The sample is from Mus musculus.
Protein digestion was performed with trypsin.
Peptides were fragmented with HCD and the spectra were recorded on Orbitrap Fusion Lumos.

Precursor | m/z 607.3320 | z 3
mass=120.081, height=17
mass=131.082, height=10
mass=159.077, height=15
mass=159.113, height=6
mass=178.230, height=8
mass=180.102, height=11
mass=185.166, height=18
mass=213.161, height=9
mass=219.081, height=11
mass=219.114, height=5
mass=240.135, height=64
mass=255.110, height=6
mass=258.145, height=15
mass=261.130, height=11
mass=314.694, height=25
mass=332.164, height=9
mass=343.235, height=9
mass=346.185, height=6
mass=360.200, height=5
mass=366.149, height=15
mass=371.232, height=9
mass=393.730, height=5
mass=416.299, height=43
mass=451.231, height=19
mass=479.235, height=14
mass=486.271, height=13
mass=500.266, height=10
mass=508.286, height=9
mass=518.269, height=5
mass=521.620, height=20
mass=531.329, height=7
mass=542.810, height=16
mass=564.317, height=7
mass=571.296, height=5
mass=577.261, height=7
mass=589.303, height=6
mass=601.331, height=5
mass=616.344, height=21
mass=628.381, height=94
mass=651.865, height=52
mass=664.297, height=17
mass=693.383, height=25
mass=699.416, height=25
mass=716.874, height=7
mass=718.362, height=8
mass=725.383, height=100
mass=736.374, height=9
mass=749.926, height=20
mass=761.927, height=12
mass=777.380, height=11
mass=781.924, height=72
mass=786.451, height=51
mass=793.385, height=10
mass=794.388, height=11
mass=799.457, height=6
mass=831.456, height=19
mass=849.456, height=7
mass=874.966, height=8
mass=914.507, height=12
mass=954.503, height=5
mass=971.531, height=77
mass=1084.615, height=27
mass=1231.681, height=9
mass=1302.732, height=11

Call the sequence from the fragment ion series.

Neutral precursor mass: 1818.974 Da, from m/z 607.3320 at charge 3+.

Series: y; read from: C-terminus; start: water plus a proton (19.018):
y 416.299: +397.281 = an unread stretch
y 531.329: +115.030 = D
y 628.381: +97.052 = P
y 699.416: +71.035 = A
y 786.451: +87.035 = S
y 914.507: +128.056 = Q
y 971.531: +57.024 = G
y 1084.615: +113.084 = L/I
y 1231.681: +147.066 = F
y 1302.732: +71.051 = A
End of the y ladder to MH+: 517.25 = an unread stretch

For the b series, read from the N-terminus and start from a proton (1.007):
b2 159.077: +158.070 = perhaps A + S, or G + T (order unknown)
b3 258.145: +99.068 = V
b4 371.232: +113.087 = L/I
b5 518.269: +147.037 = M(+15.99)
b6 589.303: +71.034 = A
b7 736.374: +147.071 = F
b8 849.456: +113.082 = L/I

What the steps support is [158.070 Da]VLM[+15.9949]AFLGQSAPD[397.281 Da]; they leave the rest open. L = Leu or Ile.

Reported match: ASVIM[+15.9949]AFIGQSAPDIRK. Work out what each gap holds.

The gap of 158.070 is AS, calculated 158.069.
The gap of 397.281 is IRK, calculated 397.280.
Total: 1818.966 Da calculated, 1818.974 Da from the precursor.

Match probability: 99%
Interpreted peaks: immonium F at 120.081, a2 at 131.082, b2 at 159.077, VI-28 internal at 185.166, VI internal at 213.161, M[+15.9949]A internal at 219.081, AF internal at 219.114, b3-18 at 240.135, b3 at 258.145, IM[+15.9949] internal at 261.130, y5^2+ at 314.694, IM[+15.9949]A internal at 332.164, a4 at 343.235, VIM[+15.9949] internal at 360.200, M[+15.9949]AF internal at 366.149, b4 at 371.232, y7^2+ at 393.730, y3 at 416.299, IM[+15.9949]AF internal at 479.235, y9^2+ at 486.271, b5 at 518.269, y14^3+ at 521.620, y4 at 531.329, y10^2+ at 542.810, b6-18 at 571.296, b6 at 589.303, precursor-18^3+ at 601.331, y11^2+ at 616.344, y5 at 628.381, y12^2+ at 651.865, y13-64^2+ at 693.383, y6 at 699.416, y13-17^2+ at 716.874, b7-18 at 718.362, y13^2+ at 725.383, b7 at 736.374, y14-64^2+ at 749.926, y14^2+ at 781.924, y7 at 786.451, y15-64^2+ at 799.457, y15^2+ at 831.456, b8 at 849.456, y16^2+ at 874.966, y8 at 914.507, y9-17 at 954.503, y9 at 971.531, y10 at 1084.615, y11 at 1231.681, y12 at 1302.732